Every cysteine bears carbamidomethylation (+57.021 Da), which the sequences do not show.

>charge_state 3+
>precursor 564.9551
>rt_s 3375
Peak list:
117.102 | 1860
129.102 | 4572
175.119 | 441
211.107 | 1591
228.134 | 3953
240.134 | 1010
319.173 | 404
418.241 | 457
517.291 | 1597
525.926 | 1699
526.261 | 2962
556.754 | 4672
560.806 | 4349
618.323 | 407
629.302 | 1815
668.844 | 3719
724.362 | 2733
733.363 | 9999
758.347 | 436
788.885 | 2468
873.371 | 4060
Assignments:
175.119 → y(1) +R
319.173 → y(3) +SG
418.241 → y(4) +V
517.291 → y(9)^2+
560.806 → y(10)^2+ +S
618.323 → y(11)^2+ +D
668.844 → y(12)^2+ +T
733.363 → y(13)^2+ +E
228.134 → b(2) +VQ
724.362 → y(13)-18^2+
788.885 → y(14)-17^2+
211.107 → b(2)-17
629.302 → b(11)-18^2+
Proposed peptide: VQETDSPDKFKVSGR, 99%
PTMs: none
Elemental formula: C72H117N21O26
Monoisotopic mass: 1691.8479 Da
Bonds covered: 8 of 14
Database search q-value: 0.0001
Protein: Large ribosomal subunit assembly factor BipA (typA, Q88CY5)
Taxon: Pseudomonas putida
Observed mass: 1691.843 Da

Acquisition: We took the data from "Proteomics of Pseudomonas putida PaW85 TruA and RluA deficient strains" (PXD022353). The origin of the sample is Pseudomonas putida KT2440. Sample details: strain: PaW85 (KT2440 isogenic); material: whole cells; genotype: rluA deletion; medium: M9 glucose + casamino acids; time: mid-log phase. The protease used was trypsin. Which instrument? LTQ Orbitrap XL.